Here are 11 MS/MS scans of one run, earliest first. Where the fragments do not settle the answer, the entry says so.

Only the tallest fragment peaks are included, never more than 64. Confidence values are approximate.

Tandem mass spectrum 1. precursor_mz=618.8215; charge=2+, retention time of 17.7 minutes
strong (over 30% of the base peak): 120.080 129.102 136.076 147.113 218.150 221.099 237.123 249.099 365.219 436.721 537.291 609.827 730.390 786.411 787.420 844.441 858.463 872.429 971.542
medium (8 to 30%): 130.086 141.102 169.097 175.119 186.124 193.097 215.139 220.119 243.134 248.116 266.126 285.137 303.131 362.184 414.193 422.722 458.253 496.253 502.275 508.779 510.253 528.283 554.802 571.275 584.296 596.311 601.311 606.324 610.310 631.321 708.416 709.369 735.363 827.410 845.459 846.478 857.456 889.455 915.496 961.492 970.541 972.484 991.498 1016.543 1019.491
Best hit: YGTK(+57.02)VEHFAK
Estimated confidence: 75%
Other contenders: nothing close
Interpreted peaks:
120.080	imm(F)
129.102	y1-18
130.086	y1-17
136.076	imm(Y)
147.113	y1
193.097	a2
218.150	y2
285.137	internal HF
365.219	y3
436.721	b7^2
458.253	y7^2
502.275	y4
508.779	y8^2
510.253	b8^2
528.283	y9-18^2
537.291	y9^2
606.324	b5
609.827	p-18^2
610.310	p-17^2
631.321	y5
730.390	y6
735.363	b6
872.429	b7
915.496	y7
991.498	a8
1016.543	y8
1019.491	b8

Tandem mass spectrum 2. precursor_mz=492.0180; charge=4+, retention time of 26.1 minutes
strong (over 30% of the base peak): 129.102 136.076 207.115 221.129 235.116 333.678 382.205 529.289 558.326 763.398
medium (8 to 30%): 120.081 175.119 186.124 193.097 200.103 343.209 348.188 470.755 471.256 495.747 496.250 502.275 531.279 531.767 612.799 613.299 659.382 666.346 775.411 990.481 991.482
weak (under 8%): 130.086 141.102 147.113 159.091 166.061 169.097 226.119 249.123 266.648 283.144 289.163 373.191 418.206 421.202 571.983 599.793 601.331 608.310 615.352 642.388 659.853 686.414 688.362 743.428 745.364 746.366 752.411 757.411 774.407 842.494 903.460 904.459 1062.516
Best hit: YAQVKPDGTYVK(+57.02)PLSNK
Estimated confidence: 40%
Other contenders: YAQVK(+57.02)PDGTYVKPLSNK (30%)
Interpreted peaks under the best match:
129.102	y1-18
130.086	y1-17
136.076	imm(Y)
147.113	y1
207.115	a2
348.188	y3
558.326	y5
601.331	y16^3
688.362	y12^2
752.411	y13^2

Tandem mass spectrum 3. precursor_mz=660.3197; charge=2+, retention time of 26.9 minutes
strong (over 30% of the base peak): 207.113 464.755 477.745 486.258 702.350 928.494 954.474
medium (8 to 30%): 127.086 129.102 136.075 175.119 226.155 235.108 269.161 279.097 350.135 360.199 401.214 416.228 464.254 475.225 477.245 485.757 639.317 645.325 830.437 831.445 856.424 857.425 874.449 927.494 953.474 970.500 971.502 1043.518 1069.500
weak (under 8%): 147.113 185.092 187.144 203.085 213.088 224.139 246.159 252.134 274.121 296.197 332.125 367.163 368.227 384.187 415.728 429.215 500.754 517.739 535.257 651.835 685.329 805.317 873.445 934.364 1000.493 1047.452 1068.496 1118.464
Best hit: AYDPK(+43.01)GGLDNAR
Estimated confidence: 90%
Other contenders: nothing close
Backbone bonds with an ion: 9 of 11 | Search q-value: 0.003 | Protein: Glutamine synthetase (Glul, P15105) | Position in protein: 287-298
Interpreted peaks:
136.075	imm(Y)
175.119	y1
207.113	a2
235.108	b2
246.159	y2
332.125	b3-18
350.135	b3
360.199	y3
384.187	internal DPK(+43.01)
475.225	y4
477.245	y9-17^2
485.757	y9^2
645.325	y6
685.329	y7-17
702.350	y7
856.424	y8-17
873.445	y8
953.474	y9-17
970.500	y9
1068.496	y10-17

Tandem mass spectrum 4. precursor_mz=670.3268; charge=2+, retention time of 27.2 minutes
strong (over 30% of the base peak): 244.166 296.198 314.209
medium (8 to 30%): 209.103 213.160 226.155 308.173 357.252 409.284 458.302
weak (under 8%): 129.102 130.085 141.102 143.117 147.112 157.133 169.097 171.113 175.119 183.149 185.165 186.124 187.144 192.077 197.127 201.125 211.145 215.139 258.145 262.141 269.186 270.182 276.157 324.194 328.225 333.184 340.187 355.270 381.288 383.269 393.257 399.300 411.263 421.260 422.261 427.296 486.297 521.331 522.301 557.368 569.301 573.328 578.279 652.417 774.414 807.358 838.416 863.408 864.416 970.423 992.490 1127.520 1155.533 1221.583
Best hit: ALK(+57.02)YC(+57.02)AGWADK
Estimated confidence: 40%
Other contenders: nothing close
Interpreted peaks:
129.102	y1-18
130.085	y1-17
147.112	y1
157.133	a2
262.141	y2
333.184	y3
578.279	y9^2
807.358	y7
970.423	y8
1155.533	y9

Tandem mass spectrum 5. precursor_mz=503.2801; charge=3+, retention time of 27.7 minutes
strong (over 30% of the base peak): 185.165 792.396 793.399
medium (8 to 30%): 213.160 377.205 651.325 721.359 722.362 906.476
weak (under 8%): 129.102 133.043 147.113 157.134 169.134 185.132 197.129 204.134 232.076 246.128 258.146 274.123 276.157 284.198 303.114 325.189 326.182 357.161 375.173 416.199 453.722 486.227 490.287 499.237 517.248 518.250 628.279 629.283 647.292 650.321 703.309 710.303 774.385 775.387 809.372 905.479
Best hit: RGMRVLAAC(+57.02)LTEK selected as M+3
Estimated confidence: 99%
Other contenders: nothing close
Backbone bonds with an ion: 8 of 12 | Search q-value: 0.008
Interpreted peaks:
129.102	y1-18
133.043	imm(C(cam))
147.113	y1
258.146	y2-18
276.157	y2
284.198	internal VLA
303.114	internal AAC(+57.02)
357.161	internal C(+57.02)LT-18
375.173	internal C(+57.02)LT
377.205	y3
416.199	internal LAAC(+57.02)
490.287	y4
650.321	y5
651.325	y5 iso1
721.359	y6
722.362	y6 iso1
774.385	y7-18
775.387	y7-18 iso1
792.396	y7
793.399	y7 iso1
905.479	y8
906.476	y8 iso1

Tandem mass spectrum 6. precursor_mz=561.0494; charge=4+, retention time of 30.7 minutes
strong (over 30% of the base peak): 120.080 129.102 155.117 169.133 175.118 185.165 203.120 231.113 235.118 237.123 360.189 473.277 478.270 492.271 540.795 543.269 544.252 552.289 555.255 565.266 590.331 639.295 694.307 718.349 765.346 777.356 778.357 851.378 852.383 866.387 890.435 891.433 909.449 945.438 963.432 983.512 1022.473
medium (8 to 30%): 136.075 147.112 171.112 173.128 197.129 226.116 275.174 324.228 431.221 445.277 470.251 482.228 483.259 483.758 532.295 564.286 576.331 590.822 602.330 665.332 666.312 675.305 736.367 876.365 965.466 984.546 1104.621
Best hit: KFGK(+57.02)HGGTIPVVPTAEFQDR
Estimated confidence: 55%
Other contenders: KFGKH(+57.02)GGTIPVVPTAEFQDR (10%)
Interpreted peaks under the best match:
120.080	imm(F)
175.118	y1
482.228	y8^2
483.259	b9-18^2
483.758	b9-17^2
492.271	b9^2
532.295	b10-17^2
540.795	b10^2
565.266	y4
590.331	b11^2
694.307	y5
765.346	y6
866.387	y7
945.438	y8-18
963.432	y8
983.512	y18^2

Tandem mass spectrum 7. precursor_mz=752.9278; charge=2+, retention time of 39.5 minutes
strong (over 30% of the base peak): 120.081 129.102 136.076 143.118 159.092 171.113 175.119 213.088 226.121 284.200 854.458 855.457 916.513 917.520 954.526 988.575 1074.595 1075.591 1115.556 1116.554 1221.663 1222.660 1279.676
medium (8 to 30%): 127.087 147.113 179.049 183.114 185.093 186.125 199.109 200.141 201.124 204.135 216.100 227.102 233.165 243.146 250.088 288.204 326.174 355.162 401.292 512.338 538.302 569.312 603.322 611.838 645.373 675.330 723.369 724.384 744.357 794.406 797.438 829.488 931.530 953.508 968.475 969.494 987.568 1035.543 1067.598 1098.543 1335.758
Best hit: GLLFSASK(+57.02)QDLLR
Estimated confidence: 70%
Other contenders: nothing close
Interpreted peaks:
120.081	imm(F)
143.118	a2
171.113	b2
175.119	y1
284.200	b3
288.204	y2
401.292	y3
829.488	y6
916.513	y7
987.568	y8
1074.595	y9
1221.663	y10

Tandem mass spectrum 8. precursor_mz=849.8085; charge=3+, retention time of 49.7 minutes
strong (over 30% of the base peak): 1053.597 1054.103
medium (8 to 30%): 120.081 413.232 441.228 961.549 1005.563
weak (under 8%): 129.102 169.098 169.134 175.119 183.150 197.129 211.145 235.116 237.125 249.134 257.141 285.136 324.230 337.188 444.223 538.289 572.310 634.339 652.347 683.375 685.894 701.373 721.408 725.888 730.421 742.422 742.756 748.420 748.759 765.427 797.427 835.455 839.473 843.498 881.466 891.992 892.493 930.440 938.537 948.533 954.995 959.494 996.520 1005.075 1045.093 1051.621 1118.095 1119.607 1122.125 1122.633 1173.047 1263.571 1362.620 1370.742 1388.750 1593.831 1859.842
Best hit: GVFHPIIISPDRIEELGVISQAR selected as M+1
Estimated confidence: 90%
Other contenders: nothing close
Backbone bonds with an ion: 10 of 22 | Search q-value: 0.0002 | Protein: Aldehyde oxidase 1 (Aox1, O54754) | Position in protein: 278-300
Interpreted peaks:
120.081	imm(F)
129.102	a2
175.119	y1
324.230	internal PII
413.232	a4
441.228	b4
444.223	y4-17
685.894	y12^2
730.421	y7
748.420	y20^3
748.759	y20^3 iso1
835.455	y15^2
843.498	y8
891.992	y16^2
892.493	y16^2 iso1
948.533	y17^2
1005.075	y18^2
1045.093	y19-17^2
1053.597	y19^2
1054.103	y19^2 iso1
1122.125	y20^2
1122.633	y20^2 iso1

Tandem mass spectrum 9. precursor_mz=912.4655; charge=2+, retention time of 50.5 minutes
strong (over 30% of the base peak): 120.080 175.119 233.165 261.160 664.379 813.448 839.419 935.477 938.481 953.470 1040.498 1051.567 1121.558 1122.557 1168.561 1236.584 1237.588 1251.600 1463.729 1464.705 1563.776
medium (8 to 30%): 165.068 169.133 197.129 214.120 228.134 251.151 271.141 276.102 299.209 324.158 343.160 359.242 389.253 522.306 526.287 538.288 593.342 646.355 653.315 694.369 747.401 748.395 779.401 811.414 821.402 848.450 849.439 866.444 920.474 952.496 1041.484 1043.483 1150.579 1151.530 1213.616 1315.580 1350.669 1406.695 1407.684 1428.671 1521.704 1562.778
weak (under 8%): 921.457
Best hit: no reliable match

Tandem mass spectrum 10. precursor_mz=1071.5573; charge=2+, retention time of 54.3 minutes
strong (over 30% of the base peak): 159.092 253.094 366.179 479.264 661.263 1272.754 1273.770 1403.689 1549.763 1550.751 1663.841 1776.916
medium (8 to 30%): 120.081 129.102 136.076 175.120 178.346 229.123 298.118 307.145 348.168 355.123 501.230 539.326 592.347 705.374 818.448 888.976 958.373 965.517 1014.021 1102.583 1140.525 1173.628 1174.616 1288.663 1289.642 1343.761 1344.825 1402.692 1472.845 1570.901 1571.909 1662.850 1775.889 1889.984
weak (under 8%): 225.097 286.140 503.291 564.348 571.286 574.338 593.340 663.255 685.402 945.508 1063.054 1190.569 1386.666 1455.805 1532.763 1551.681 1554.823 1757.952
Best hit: DHILLFN(+0.98)DAHFLMASLGAR
Estimated confidence: 85%
Other contenders: DHILLFNDAHFLMASLGAR selected as M+1 (5%)
Backbone bonds with an ion: 15 of 18 | Protein: Tetratricopeptide repeat protein 38 (Ttc38, A3KMP2) | Position in protein: 322-340
Interpreted peaks under the best match:
120.081	imm(F)
175.120	y1
225.097	a2
253.094	b2
348.168	b3-18
366.179	b3
479.264	b4
503.291	y5
574.338	y6
592.347	b5
705.374	y7
818.448	y8
888.976	y16^2
945.508	y17^2
965.517	y9
1014.021	y18^2
1102.583	y10
1173.628	y11
1288.663	y12
1386.666	y13-17
1403.689	y13
1550.751	y14
1663.841	y15
1776.916	y16
1889.984	y17

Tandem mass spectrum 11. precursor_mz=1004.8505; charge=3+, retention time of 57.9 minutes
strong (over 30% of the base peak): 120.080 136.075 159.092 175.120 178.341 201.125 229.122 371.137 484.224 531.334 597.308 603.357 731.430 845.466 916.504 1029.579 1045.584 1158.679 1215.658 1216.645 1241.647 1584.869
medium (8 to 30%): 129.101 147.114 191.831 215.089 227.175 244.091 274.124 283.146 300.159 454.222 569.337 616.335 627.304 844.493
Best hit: C(+57.02)VQ(-17.03)LILVSMANDLEEVWIANQPALFR
Estimated confidence: 40%
Other contenders: nothing close
Interpreted peaks:
120.080	imm(F)
159.092	imm(W)
175.120	y1
227.175	internal LI
371.137	b3
484.224	b4
597.308	b5
603.357	y5
731.430	y6
845.466	y7
916.504	y8
1029.579	y9
1215.658	y10

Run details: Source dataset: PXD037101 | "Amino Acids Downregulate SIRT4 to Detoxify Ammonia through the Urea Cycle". The biological material was derived from Mus musculus. Recorded for this sample: material: liver; extract: carbamyl-lysine peptide immunoenrichment. Proteins were proteolysed with trypsin. Mass spectrometer Orbitrap Fusion Lumos, fragmentation HCD.